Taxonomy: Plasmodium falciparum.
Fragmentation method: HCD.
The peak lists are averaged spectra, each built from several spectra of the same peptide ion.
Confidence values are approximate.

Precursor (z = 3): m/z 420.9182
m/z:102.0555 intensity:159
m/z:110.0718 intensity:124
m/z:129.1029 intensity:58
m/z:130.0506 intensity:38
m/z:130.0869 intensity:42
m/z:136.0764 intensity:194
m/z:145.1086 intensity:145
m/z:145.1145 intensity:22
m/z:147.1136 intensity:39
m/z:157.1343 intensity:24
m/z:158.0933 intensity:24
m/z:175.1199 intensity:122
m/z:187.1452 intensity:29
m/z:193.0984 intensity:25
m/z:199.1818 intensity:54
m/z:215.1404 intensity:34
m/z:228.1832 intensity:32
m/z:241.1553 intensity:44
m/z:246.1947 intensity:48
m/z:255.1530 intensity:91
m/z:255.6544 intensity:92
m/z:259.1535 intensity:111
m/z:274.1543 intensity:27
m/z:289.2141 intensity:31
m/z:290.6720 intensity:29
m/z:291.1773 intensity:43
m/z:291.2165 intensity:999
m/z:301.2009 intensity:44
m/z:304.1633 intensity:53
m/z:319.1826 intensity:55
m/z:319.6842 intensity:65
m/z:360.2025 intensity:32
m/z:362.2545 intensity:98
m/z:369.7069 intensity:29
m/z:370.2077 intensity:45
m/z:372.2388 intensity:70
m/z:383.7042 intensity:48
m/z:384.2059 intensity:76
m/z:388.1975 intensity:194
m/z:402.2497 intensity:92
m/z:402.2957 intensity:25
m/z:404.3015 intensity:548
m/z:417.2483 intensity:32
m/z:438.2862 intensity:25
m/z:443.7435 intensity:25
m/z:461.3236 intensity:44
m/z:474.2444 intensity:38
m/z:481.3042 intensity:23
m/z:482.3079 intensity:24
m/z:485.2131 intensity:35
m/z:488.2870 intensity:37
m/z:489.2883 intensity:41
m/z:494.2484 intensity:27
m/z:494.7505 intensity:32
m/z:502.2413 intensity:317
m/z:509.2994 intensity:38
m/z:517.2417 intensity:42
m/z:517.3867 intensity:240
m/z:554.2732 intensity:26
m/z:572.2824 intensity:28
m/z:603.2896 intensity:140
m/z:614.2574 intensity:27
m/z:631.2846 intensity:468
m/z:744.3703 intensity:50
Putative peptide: [iTRAQ4plex]-NENEILLK[iTRAQ4plex] - 99%
Mods: an iTRAQ 4-plex tag on the N-terminus and an iTRAQ 4-plex tag on K8; Elemental formula: C50[13C]6H97N13[15N]2O17; Theoretical neutral mass: 1259.7329 Da; Intensity explained: 59%
Annotated peaks: 291.2165: y1; 404.3015: y2; 517.3867: y3; 259.1535: b1; 388.1975: b2; 502.2413: b3; 631.2846: b4; 744.3703: b5; 485.2131: b3-NH3; 614.2574: b4-NH3; 360.2025: a2; 474.2444: a3; 603.2896: a4; 102.0555: Imm-E; 145.1086: whole tag